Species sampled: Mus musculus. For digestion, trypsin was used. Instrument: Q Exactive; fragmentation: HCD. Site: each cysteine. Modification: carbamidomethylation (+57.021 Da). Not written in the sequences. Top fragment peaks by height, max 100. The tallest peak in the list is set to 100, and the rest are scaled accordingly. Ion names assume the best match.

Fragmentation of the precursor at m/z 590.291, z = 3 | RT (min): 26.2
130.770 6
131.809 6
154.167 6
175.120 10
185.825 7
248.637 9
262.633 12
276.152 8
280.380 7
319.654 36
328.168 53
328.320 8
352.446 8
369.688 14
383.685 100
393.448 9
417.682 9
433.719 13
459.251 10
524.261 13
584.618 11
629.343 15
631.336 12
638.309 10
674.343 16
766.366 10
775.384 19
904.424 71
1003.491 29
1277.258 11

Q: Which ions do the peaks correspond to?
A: y1 at 175.120, b4^2+ at 262.633, b5^2+ at 319.654, b6^2+ at 383.685, y3 at 459.251, b4 at 524.261, precursor-17^3+ at 584.618, b5 at 638.309, y5 at 674.343, b6 at 766.366, y6 at 775.384, y7 at 904.424, y8 at 1003.491

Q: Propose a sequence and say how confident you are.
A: RTEHNQVETSQHFR
Confidence: secure, 99%

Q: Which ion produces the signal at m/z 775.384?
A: The ion y6 gives the peak at m/z 775.384; it corresponds to the last 6 residues (TSQHFR), charge 1+.